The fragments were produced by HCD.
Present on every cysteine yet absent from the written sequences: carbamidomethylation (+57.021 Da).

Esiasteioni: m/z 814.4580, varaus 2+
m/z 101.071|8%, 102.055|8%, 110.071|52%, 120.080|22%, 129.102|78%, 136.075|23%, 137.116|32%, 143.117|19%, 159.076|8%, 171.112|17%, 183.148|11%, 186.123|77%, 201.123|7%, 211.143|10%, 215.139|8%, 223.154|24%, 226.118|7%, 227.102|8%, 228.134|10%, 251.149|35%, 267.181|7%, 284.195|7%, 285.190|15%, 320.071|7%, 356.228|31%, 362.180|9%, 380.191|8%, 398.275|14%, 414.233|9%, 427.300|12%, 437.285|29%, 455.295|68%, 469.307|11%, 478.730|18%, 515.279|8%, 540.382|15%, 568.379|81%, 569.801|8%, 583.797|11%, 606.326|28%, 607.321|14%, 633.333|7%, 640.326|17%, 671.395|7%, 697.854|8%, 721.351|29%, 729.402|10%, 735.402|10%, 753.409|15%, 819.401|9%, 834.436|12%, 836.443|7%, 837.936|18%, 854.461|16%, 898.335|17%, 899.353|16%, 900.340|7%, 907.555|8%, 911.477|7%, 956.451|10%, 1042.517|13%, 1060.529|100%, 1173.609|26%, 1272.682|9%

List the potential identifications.
AVGKVIPELN(+0.98)GKLTGM
Certainty: firm, 99%

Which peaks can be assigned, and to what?
102.055 is imm E, 143.117 is a2, 171.112 is b2, 228.134 is b3, 285.190 is int VGK, 356.228 is b4, 398.275 is int GKVI, 414.233 is int LN(+0.98)GK, 427.300 is a5, 437.285 is b5-H2O, 455.295 is b5, 540.382 is a6, 568.379 is b6, 606.326 is y6, 640.326 is int PELN(+0.98)GK, 721.351 is y7, 729.402 is y14(2+), 834.436 is y8, 907.555 is b9, 1042.517 is y10-H2O, 1060.529 is y10, 1173.609 is y11, 1272.682 is y12

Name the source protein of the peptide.
Glyceraldehyde-3-phosphate dehydrogenase (GAPDH, P04406), residues 216 to 231.